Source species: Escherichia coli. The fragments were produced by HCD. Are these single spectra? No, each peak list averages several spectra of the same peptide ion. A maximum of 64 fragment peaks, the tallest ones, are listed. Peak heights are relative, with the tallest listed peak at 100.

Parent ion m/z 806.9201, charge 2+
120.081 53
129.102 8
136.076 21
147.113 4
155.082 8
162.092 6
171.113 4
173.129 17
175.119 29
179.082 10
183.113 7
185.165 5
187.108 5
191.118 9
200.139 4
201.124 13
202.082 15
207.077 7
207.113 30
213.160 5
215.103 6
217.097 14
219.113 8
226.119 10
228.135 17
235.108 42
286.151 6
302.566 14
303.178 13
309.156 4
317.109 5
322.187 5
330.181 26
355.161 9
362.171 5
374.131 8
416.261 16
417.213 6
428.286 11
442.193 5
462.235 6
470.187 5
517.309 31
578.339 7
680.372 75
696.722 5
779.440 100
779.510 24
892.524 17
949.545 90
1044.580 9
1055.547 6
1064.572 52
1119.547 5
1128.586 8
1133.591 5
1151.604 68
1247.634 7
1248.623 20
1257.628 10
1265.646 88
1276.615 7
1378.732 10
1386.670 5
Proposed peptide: FSINSDGIVYTLQR (very high, 99%)
Modified residues: none; Explained intensity: 80%; Residues the ladder does not order: F1-S2
Identified fragments: 175.119 y1 +R | 303.178 y2 +Q | 416.261 y3 +L | 517.309 y4 +T | 680.372 y5 +Y | 779.440 y6 +V | 892.524 y7 +I | 949.545 y8 +G | 1064.572 y9 +D | 1151.604 y10 +S | 1265.646 y11 +N | 1378.732 y12 +I | 235.108 b2 +FS | 462.235 b4 +IN | 286.151 y2-NH3 | 1133.591 y10-H2O | 1247.634 y11-H2O | 1248.623 y11-NH3 | 217.097 b2-H2O | 330.181 b3-H2O | 207.113 a2 | 171.113 int(GI) | 173.129 int(SI-CO) | 183.113 int(SI-H2O) | 185.165 int(IV-CO) | 200.139 int(IN-CO) | 201.124 int(SI) | 202.082 int(NS) | 213.160 int(IV) | 228.135 int(IN) | 317.109 int(NSD) | 374.131 int(NSDG) | 120.081 imm(F) | 136.076 imm(Y)